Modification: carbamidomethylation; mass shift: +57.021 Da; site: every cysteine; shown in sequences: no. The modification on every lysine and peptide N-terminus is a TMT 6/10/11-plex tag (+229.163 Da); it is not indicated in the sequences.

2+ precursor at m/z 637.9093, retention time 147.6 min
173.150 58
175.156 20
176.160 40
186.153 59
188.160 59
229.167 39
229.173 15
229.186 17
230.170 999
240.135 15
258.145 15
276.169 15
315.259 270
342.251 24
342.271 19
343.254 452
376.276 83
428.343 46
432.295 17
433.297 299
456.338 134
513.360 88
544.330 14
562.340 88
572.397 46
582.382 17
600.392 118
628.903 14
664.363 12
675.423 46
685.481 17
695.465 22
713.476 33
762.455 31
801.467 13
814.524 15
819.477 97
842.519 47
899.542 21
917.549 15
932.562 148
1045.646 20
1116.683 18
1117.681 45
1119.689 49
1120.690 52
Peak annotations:
- y1 +K, 376.276
- y2 +G, 433.297
- y3 +E, 562.340
- y4 +L, 675.423
- y5 +S, 762.455
- y6 +G, 819.477
- y7 +L, 932.562
- b1 +L, 343.254
- b2 +L, 456.338
- b3 +G, 513.360
- b4 +S, 600.392
- b5 +L, 713.476
- b6 +E, 842.519
- b7 +G, 899.542
- y3-H2O, 544.330
- y6-H2O, 801.467
- b4-H2O, 582.382
- b5-H2O, 695.465
- a1, 315.259
- a2, 428.343
- a4, 572.397
- a5, 685.481
- a6, 814.524
- precursor-H2O^2, 628.903
- internal-LGS-H2O, 240.135
- internal-LGS, 258.145
- tag ion, 230.170
Candidate sequences: {"LLGSLEGK": "99%"}
PTMs: only the fixed ones
Elemental formula: C52[13C]8H105N11[15N]2O16
Calculated mass: 1273.8011 Da
Precursor neutral mass: 1273.804 Da
Order not shown by the fragments: none

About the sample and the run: The sample derives from Emiliania huxleyi. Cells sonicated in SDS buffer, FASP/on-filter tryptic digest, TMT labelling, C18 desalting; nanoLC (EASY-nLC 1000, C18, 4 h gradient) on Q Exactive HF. The digesting enzyme was trypsin. Acquired on Q Exactive HF with HCD.